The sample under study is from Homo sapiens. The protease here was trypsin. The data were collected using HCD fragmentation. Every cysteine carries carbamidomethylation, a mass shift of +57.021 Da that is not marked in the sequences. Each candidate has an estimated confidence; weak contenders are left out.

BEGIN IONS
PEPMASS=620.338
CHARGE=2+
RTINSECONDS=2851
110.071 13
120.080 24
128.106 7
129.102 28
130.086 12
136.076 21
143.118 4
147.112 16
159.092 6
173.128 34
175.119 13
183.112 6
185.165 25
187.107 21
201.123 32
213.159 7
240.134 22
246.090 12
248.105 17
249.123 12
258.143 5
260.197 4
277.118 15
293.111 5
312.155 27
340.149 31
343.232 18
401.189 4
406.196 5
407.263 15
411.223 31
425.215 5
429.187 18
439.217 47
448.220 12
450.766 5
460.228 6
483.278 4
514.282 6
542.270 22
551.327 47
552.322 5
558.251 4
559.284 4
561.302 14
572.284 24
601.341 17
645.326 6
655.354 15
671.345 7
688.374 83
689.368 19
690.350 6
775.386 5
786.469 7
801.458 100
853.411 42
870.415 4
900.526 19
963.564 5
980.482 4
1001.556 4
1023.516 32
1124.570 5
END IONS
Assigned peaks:
y1 +K	147.112
y2 +I	260.197
y3 +F	407.263
y5 +GH	601.341
y6 +S	688.374
y7 +L	801.458
y8 +V	900.526
y8 2+	450.766
b3 +(pyro)-QDI	340.149
b4 +V	439.217
b9	980.482
y1-H2O	129.102
y1-NH3	130.086
y6-NH3	671.345
a3	312.155
a4	411.223
internal-LSG-H2O	240.134
internal-LSG	258.143
internal-SGHF	429.187
immonium H	110.071
immonium F	120.080
Sequence: (pyro)-QDIVLSGHFIK
How sure: very strong
Mods: cyclisation to pyroglutamate on the N-terminus | Chemical formula: C58H90N14O16 | Calculated monoisotopic mass: 1238.6659 Da | Matched intensity: 48% | Backbone bonds with an ion: 7 of 10 | Protein match: Kinesin-like protein KIF1A (KIF1A, Q12756)